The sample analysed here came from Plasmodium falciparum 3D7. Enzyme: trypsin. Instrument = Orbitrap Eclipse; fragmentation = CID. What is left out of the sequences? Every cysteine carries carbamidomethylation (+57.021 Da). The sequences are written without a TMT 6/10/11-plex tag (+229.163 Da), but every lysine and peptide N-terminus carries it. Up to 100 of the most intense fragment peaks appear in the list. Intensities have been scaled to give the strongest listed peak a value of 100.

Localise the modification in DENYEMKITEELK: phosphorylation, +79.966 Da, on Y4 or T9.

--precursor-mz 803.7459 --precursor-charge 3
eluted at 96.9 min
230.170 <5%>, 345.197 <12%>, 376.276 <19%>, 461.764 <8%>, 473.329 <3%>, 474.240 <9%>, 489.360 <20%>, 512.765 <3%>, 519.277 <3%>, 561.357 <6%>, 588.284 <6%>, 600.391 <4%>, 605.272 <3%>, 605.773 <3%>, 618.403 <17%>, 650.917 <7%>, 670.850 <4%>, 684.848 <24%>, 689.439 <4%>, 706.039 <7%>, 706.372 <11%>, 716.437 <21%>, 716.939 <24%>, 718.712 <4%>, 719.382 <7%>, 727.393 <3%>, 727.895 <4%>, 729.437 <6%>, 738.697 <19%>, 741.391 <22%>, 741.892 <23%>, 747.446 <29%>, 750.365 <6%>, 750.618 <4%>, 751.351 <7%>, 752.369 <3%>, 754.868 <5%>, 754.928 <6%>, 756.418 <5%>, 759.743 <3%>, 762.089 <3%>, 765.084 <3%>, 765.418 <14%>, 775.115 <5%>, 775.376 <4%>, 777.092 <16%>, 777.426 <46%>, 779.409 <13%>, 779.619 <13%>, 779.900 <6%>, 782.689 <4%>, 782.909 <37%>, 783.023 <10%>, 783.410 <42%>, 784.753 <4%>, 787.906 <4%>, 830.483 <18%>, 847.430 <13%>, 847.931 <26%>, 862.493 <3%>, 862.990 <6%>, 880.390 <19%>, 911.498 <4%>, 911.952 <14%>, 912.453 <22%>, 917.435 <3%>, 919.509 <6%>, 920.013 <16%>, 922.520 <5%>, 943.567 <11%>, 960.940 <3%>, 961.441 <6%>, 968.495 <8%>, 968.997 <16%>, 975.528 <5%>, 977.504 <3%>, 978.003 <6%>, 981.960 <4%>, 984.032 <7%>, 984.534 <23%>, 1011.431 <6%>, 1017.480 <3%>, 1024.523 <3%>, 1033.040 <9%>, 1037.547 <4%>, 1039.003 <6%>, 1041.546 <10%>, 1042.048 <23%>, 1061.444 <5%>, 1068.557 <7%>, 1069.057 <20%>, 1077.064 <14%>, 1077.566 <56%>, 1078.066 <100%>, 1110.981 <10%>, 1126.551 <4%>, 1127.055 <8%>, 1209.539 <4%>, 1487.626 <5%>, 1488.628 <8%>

The modified residue is T9: DENYEMKIT[Phospho]EELK. Putting the modification on T9 matches b_7++ at 684.848, b_8++ at 741.391 and b_5 at 880.390; putting it on Y4 does not.

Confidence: 0.99
Explained peaks: 230.170 -> cleaved tag, 345.197 -> b_1, 376.276 -> y_1, 474.240 -> b_2, 489.360 -> y_2, 512.765 -> y_6-NH3++, 588.284 -> b_3, 600.391 -> y_3-H2O, 618.403 -> y_3, 650.917 -> y_7-H3PO4++, 684.848 -> b_7++, 716.437 -> y_8-H3PO4++, 716.939 -> y_8-H3PO4++ isotope, 729.437 -> y_4-H2O, 741.391 -> b_8++, 741.892 -> b_8++ isotope, 747.446 -> y_4, 751.351 -> b_4, 756.418 -> y_8-H2O++, 765.418 -> y_8++, 782.909 -> b_9-H3PO4++, 783.410 -> int. MKIT[Phospho], 830.483 -> y_5-H3PO4, 847.430 -> b_10-H3PO4++, 847.931 -> b_10-H3PO4++ isotope, 862.493 -> y_10-H3PO4++, 862.990 -> y_10-H3PO4++ isotope, 880.390 -> b_5, 911.952 -> b_11-H3PO4++, 912.453 -> b_11-H3PO4++ isotope, 919.509 -> y_11-H3PO4++, 943.567 -> y_6-H3PO4, 960.940 -> b_11++, 961.441 -> b_11++ isotope, 968.495 -> y_11++, 968.997 -> y_11++ isotope, 984.032 -> y_12-H3PO4++, 1011.431 -> b_6, 1017.480 -> b_12++, 1024.523 -> y_6-NH3, 1041.546 -> y_6